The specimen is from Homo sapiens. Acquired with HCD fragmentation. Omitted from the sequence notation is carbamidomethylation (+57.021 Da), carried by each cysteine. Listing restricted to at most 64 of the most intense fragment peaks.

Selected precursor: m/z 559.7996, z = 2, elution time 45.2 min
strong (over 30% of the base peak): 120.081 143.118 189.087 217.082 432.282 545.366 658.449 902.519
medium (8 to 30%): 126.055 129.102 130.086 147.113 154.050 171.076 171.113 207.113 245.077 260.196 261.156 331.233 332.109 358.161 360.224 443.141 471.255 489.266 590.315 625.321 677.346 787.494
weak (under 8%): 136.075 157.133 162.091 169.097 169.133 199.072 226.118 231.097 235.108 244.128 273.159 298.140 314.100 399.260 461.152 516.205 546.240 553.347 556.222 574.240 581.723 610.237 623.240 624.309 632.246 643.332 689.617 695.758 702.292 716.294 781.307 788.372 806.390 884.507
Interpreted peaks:
- 147.113: y1+ +K
- 260.196: y2+ +I
- 331.233: y3+ +A
- 432.282: y4+ +T
- 545.366: y5+ +I
- 658.449: y6+ +L
- 787.494: y7+ +E
- 902.519: y8+ +D
- 217.082: b2+ +SE
- 332.109: b3+ +D
- 461.152: b4+ +E
- 574.240: b5+ +L
- 788.372: b7+ +IT
- 129.102: y1-H2O+
- 130.086: y1-NH3+
- 884.507: y8-H2O+
- 199.072: b2-H2O+
- 314.100: b3-H2O+
- 443.141: b4-H2O+
- 556.222: b5-H2O+
- 189.087: a2+
- 546.240: a5+
- 245.077: internal ED
- 358.161: internal DEL
- 399.260: internal LITA
Sequence: SEDELITAIK (very high)
Modified residues: none
Share of listed intensity explained: 55%
Bond coverage: 8 of 9
Taxon: Homo sapiens
Precursor neutral mass: 1117.585 Da
Order taken from the database: S1-E2